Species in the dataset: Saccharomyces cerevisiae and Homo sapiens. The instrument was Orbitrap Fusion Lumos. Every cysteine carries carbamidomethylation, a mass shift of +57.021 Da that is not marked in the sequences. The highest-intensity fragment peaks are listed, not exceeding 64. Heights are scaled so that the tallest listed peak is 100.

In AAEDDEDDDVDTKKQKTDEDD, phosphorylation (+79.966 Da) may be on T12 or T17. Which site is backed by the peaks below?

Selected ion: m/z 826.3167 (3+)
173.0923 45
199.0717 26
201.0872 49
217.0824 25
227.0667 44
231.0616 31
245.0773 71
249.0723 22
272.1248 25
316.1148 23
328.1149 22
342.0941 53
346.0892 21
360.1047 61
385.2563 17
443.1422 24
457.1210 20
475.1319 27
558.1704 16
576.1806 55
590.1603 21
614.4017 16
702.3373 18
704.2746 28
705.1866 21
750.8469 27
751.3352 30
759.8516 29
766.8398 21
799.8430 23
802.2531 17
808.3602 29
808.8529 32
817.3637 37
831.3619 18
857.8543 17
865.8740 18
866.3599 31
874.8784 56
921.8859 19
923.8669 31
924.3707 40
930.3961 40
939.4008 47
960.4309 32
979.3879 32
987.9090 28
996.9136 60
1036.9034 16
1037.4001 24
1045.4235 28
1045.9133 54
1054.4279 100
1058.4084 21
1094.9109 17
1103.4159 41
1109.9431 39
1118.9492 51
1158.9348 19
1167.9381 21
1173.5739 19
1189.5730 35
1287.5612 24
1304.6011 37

Fits T17, not T12: y6 at 802.2531 and y8 at 1058.4084. AAEDDEDDDVDTKKQKT(+79.97)DEDD, modified at T17.

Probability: 0.99
Assigned peaks:
m/z 1054.43: y18-H3PO4^2+
m/z 245.08: int ED
m/z 360.10: y3-H2O
m/z 996.91: y17-H3PO4^2+
m/z 874.88: y15-H3PO4^2+
m/z 576.18: y5-H3PO4
m/z 1045.91: y17^2+
m/z 1118.95: y19-H3PO4^2+
m/z 201.09: int AE
m/z 939.40: y16-H3PO4^2+
m/z 173.09: int AE-CO
m/z 227.07: int ED-H2O
m/z 1103.42: y18^2+
m/z 924.37: y15^2+ M+1
m/z 817.36: y14-H3PO4^2+
m/z 1304.60: y11-H3PO4
m/z 1189.57: y10-H3PO4
m/z 979.39: y16-H2O^2+
m/z 960.43: y8-H3PO4
m/z 866.36: y14^2+
m/z 923.87: y15^2+
m/z 231.06: y2-H2O
m/z 751.34: y12^2+
m/z 759.85: y13-H3PO4^2+
m/z 704.27: y6-H3PO4
m/z 475.13: y4-H2O
m/z 199.07: int DT-H2O
m/z 217.08: int DT
m/z 272.12: b3
m/z 1037.40: y17-NH3^2+
m/z 1287.56: y10
m/z 316.11: int AED
m/z 799.84: y13-H2O^2+
m/z 249.07: y2
m/z 346.09: int DDD
m/z 1058.41: y8
m/z 1167.94: y19^2+
m/z 1158.93: y19-H2O^2+
m/z 702.34: y12-H3PO4^2+
m/z 385.26: int KKQ
m/z 1094.91: y18-NH3^2+
m/z 802.25: y6
m/z 1036.90: y17-H2O^2+